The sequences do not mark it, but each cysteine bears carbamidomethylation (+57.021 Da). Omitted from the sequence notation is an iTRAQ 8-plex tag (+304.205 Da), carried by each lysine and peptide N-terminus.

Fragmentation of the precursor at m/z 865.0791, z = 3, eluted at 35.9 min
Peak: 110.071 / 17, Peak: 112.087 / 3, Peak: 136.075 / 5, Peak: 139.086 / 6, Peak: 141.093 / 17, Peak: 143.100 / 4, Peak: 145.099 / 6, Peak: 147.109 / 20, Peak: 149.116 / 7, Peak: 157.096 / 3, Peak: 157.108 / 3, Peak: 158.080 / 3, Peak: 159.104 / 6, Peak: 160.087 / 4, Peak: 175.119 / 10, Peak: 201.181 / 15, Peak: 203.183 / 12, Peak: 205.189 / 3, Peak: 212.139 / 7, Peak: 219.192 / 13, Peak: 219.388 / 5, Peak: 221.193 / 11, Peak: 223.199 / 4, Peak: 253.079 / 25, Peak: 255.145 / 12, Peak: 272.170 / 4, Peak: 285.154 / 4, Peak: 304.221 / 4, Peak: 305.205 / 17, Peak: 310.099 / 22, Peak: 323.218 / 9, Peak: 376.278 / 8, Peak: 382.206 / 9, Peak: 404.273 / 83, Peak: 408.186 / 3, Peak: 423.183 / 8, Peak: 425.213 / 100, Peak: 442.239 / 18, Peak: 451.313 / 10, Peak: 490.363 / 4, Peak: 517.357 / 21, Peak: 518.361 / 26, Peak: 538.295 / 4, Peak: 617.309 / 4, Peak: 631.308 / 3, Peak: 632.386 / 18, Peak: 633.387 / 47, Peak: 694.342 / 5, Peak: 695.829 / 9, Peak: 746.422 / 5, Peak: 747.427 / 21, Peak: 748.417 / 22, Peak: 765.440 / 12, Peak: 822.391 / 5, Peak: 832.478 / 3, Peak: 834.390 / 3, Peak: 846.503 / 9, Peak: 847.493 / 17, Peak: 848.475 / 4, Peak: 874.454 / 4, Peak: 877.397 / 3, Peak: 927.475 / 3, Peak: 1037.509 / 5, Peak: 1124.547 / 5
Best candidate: Q(-nh3)TGATGAYSHEFESMEEK (35%); else anything else (65%)
Peaks accounted for: 451.313 = y(1) +K; 927.475 = y(5); 874.454 = b(7); 1037.509 = b(8) +Y; 1124.547 = b(9) +S; 631.308 = b(10)^2+ +H; 695.829 = b(11)^2+ +E; 877.397 = b(14)^2+ +FES; 110.071 = immonium H; 136.075 = immonium Y

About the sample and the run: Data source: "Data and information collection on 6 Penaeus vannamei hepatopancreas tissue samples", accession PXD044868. Sample origin: Penaeus vannamei. Sample conditions: material: hepatopancreas; treatment: white spot syndrome virus infection; time: 12 h post infection. The digesting enzyme was trypsin. Mass spectrometer: Q Exactive HF.